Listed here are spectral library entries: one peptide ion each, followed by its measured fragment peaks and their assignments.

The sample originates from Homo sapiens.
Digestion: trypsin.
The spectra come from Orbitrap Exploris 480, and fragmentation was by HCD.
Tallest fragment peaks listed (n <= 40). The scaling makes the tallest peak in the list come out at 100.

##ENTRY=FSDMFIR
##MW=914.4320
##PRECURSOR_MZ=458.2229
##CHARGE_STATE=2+
mz | abundance | Annotation
--- | --- | ---
120.081 | 100 | immonium F
768.368 | 31 | y6
681.340 | 24 | y5
199.181 | 18 | 
566.312 | 17 | y4
207.113 | 16 | a2
688.387 | 15 | 
136.076 | 11 | 
300.154 | 9 | 
175.119 | 9 | y1
435.272 | 8 | y3
157.133 | 8 | 
129.103 | 7 | 
586.310 | 6 | 
162.092 | 5 | 
147.113 | 5 | 
159.092 | 5 | 
201.124 | 4 | 
235.108 | 4 | b2
271.178 | 3 | y2-NH3
529.237 | 3 | 
173.129 | 3 | 
648.306 | 3 | 
227.176 | 3 | 
503.322 | 3 | 
276.155 | 3 | 
750.355 | 3 | y6-H2O
229.120 | 3 | 
801.478 | 3 | 
182.081 | 3 | 
130.066 | 2 | 
130.086 | 2 | 
215.140 | 2 | 
233.164 | 2 | 
288.203 | 2 | y2
216.134 | 2 | 
389.239 | 2 | 
185.129 | 2 | 
350.134 | 2 | b3
676.304 | 2 | 
Match probability: 99%

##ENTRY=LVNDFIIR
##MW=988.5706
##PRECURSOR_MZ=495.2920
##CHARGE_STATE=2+
mz | abundance | Annotation
--- | --- | ---
777.421 | 100 | y6
185.165 | 60 | a2
136.076 | 29 | 
548.356 | 29 | y4
230.113 | 20 | 
213.161 | 20 | b2
120.081 | 19 | immonium F
175.119 | 18 | y1
173.129 | 18 | 
876.490 | 16 | y7
159.092 | 14 | 
377.150 | 11 | 
133.061 | 9 | 
205.098 | 9 | 
663.394 | 8 | y5
Match probability: 98%

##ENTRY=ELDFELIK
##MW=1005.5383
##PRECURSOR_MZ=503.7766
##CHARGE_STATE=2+
mz | abundance | Annotation
--- | --- | ---
197.128 | 100 | 
299.062 | 90 | 
120.081 | 74 | immonium F
215.139 | 64 | a2
764.420 | 61 | y6
147.113 | 60 | y1
149.045 | 51 | 
392.145 | 45 | int(DFE)
281.051 | 37 | 
260.197 | 36 | y2
415.036 | 35 | 
167.055 | 35 | 
649.393 | 32 | y5
130.086 | 29 | y1-NH3
235.107 | 27 | int(DF-CO)
225.124 | 25 | b2-H2O
277.119 | 22 | int(FE)
344.976 | 22 | 
373.281 | 21 | y3
359.029 | 18 | 
263.103 | 16 | int(DF)
129.102 | 15 | y1-H2O
390.201 | 14 | int(FEL)
229.155 | 14 | 
340.149 | 13 | b3-H2O
243.134 | 12 | b2
487.219 | 11 | b4-H2O
141.066 | 10 | 
136.075 | 10 | 
129.066 | 10 | 
221.084 | 10 | 
239.097 | 9 | 
484.312 | 8 | y4-H2O
459.220 | 8 | 
251.103 | 7 | 
341.018 | 7 | 
199.181 | 6 | 
616.260 | 5 | b5-H2O
242.188 | 5 | y2-H2O
201.124 | 5 | 
Match probability: 99%

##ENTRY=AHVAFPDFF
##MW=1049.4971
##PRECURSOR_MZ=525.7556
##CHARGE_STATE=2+
mz | abundance | Annotation
--- | --- | ---
120.081 | 100 | immonium F
166.086 | 27 | y1
209.104 | 25 | b2
379.208 | 19 | b4
308.172 | 17 | b3
261.160 | 15 | 
233.166 | 9 | 
738.356 | 9 | b7
498.283 | 8 | 
265.155 | 7 | 
136.076 | 5 | 
146.473 | 4 | 
227.114 | 4 | 
770.881 | 4 | 
162.984 | 4 | 
Match probability: 99%

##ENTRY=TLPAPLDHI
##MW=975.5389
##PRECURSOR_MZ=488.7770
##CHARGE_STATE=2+
mz | abundance | Annotation
--- | --- | ---
187.144 | 100 | a2
594.325 | 70 | y5
141.102 | 42 | int(PA-CO)
169.097 | 28 | int(PA)
762.409 | 21 | y7
665.360 | 18 | y6
297.667 | 18 | y5++
381.711 | 13 | y7++
215.139 | 13 | b2
269.163 | 13 | y2
463.233 | 13 | int(PLDH)
576.313 | 12 | y5-H2O
120.081 | 11 | 
384.189 | 11 | y3
400.981 | 9 | 
494.260 | 8 | int(PAPLD)
133.061 | 8 | 
258.125 | 8 | 
631.327 | 7 | 
199.181 | 7 | 
435.236 | 7 | 
481.244 | 6 | 
136.075 | 6 | 
326.170 | 5 | int(PLD)
394.174 | 5 | 
183.150 | 5 | 
316.164 | 5 | 
227.176 | 4 | 
527.702 | 4 | 
749.159 | 4 | 
552.105 | 4 | 
187.697 | 3 | 
Match probability: 99%